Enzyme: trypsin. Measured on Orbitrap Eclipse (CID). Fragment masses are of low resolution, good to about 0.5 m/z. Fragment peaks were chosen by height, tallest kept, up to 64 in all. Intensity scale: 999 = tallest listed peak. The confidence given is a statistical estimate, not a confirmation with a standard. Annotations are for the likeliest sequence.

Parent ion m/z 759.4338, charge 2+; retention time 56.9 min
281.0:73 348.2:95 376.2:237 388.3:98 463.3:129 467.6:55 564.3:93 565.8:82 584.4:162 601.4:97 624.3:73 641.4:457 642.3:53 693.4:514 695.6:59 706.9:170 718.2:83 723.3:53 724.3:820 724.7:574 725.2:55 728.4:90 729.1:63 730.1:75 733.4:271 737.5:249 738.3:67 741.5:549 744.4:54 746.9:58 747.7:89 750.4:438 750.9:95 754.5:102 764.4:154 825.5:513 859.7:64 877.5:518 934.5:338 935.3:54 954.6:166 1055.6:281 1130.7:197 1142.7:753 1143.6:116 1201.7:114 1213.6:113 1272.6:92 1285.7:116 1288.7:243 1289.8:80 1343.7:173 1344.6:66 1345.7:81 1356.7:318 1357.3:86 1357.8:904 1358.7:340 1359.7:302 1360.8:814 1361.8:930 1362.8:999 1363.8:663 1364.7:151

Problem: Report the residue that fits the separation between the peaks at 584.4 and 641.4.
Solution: The gap comes to 57.0. The residue that fits is glycine (G), residue mass 57.0.

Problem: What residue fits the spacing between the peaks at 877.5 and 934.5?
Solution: The distance between the peaks is 57.0, which fits the residue mass of glycine (G), 57.0.

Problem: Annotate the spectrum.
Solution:
348.2 → a_1
376.2 → b_1
388.3 → y_4
463.3 → b_2
564.3 → b_3
584.4 → y_6
624.3 → y_7-NH3
641.4 → y_7
642.3 → y_7 iso1
693.4 → b_4
737.5 → y_8-NH3
750.4 → p-H2O^2
754.5 → y_8
764.4 → b_5
825.5 → y_9
877.5 → b_6
934.5 → b_7
954.6 → y_10
1055.6 → y_11
1130.7 → b_9
1142.7 → y_12
1143.6 → y_12 iso1
1201.7 → b_10
1272.6 → b_11
1343.7 → b_12
1344.6 → b_12 iso1

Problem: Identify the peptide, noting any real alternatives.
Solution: [TMTpro]-ASTEALGPVAAAR (almost certain)

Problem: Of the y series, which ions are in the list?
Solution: y4, y6, y7, y8, y9, y10, y11 and y12.

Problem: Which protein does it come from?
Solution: Nitroreductase (KY5_0736, A0A291Q2R2), residues 136 to 148.